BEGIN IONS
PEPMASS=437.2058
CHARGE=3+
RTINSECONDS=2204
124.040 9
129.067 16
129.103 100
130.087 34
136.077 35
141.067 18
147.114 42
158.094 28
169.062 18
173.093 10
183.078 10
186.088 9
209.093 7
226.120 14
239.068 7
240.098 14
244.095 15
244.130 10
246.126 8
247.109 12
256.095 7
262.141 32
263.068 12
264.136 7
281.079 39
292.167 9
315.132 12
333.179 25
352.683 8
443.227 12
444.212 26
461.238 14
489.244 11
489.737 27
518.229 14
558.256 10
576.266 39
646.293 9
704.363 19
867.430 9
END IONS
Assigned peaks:
y1 +K	147.114
y2 +D	262.141
y3 +A	333.179
y4 +Q	461.238
y5 +D	576.266
y6 +K	704.363
y6(2+)	352.683
y7 +Y	867.430
b2 +NA	186.088
b3 +E	315.132
y1-H2O	129.103
y1-NH3	130.087
y2-H2O	244.130
y4-H2O	443.227
y4-NH3	444.212
y5-H2O	558.256
y8-H2O(2+)	489.244
y8-NH3(2+)	489.737
b2-NH3	169.062
a2	158.094
int(DQ)	244.095
int(YK)	292.167
imm. Y	136.077
Candidate sequences:
1. NAEQYKDQADK	near certain
Mods: none
Elemental formula: C54H84N16O22
Precursor error: +0.7 ppm
Bonds covered: 9 of 10
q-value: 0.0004
Protein match: Myosin-9 (MYH9, P35579)
Species: Homo sapiens

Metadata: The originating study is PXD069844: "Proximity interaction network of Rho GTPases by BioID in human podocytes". Material from Homo sapiens was analysed. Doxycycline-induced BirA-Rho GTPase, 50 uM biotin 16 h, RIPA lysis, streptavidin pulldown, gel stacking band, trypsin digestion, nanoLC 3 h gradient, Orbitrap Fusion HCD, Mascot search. The enzyme used for digestion was trypsin. Data acquired on Orbitrap Fusion.